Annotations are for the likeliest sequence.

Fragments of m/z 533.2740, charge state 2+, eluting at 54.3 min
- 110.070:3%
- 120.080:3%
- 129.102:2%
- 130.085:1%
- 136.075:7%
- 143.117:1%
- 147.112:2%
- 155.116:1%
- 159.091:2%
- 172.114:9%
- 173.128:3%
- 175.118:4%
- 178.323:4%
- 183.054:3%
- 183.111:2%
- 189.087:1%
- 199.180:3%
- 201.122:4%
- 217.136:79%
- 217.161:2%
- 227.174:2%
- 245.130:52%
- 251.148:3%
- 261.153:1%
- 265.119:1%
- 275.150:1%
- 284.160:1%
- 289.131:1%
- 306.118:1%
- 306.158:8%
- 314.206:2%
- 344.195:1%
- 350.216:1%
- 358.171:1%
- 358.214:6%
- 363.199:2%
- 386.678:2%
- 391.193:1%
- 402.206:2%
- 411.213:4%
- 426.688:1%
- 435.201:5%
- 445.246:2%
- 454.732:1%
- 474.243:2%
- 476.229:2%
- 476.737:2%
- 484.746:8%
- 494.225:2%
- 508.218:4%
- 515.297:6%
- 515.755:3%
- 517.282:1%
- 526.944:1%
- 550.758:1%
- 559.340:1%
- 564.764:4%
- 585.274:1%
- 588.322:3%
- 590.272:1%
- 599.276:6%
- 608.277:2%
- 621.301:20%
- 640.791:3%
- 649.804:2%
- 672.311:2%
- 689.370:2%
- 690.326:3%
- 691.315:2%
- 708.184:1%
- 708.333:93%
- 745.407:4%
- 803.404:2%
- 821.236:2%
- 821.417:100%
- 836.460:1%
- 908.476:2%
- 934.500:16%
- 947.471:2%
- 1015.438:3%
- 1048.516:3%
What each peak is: 175.118 y1 +R, 306.158 y2 +M, 435.201 y3 +E, 621.301 y5 +SV, 708.333 y6 +S, 821.417 y7 +I, 411.213 y7 2+, 934.500 y8 +L, 245.130 b2 +ML, 358.214 b3 +I, 445.246 b4 +S, 289.131 y2-NH3, 690.326 y6-H2O, 803.404 y7-H2O, 402.206 y7-H2O 2+, 217.136 a2, 173.128 internal IS-CO, 183.111 internal IS-H2O, 199.180 internal LI-CO, 201.122 internal IS, 227.174 internal LI, 314.206 internal LIS
Leading candidate: MLISSVEMR (99%)
Calculated mass: 1064.5358 Da | Precursor mass error: -2.2 ppm | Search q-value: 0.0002 | Order taken from the database: S5-V6

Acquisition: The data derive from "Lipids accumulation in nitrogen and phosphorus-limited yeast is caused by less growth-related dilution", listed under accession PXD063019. Organisms in this study: Yarrowia lipolytica and Rhodotorula toruloides. Sample details: strain: IFO0880; material: cells; method: label-free data-dependent acquisition, Orbitrap Fusion Lumos. The protein sample was treated with trypsin for digestion. MS/MS fragmentation: HCD.